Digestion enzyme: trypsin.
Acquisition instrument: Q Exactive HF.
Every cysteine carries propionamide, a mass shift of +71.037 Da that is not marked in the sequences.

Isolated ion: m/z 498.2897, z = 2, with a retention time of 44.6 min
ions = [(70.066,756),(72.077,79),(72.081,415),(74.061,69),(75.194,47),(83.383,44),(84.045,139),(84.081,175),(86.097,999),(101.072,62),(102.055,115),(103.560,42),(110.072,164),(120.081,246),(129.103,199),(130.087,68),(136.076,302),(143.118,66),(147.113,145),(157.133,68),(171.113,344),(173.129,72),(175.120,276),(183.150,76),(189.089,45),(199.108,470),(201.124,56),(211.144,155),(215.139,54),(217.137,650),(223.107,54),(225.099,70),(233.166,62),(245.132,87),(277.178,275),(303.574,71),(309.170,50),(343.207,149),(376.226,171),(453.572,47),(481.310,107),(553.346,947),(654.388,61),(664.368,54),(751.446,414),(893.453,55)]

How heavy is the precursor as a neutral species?
Take the m/z, subtract 1.00728, multiply what remains by 2, and you get 994.565 Da.

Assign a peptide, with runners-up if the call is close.
MIPTPLPAR (near certain)

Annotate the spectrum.
86.097 -> imm L/I | 553.346 -> y(5) | 70.066 -> imm P | 217.137 -> a(2) | 199.108 -> internal PT | 751.446 -> y(7) | 171.113 -> internal PT-CO | 175.120 -> y(1) | 277.178 -> y(5)²⁺ | 376.226 -> y(7)²⁺ | 211.144 -> internal IP | 343.207 -> y(3) | 245.132 -> b(2) | 183.150 -> internal IP-CO | 74.061 -> imm T | 654.388 -> y(6)

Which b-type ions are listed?
b2.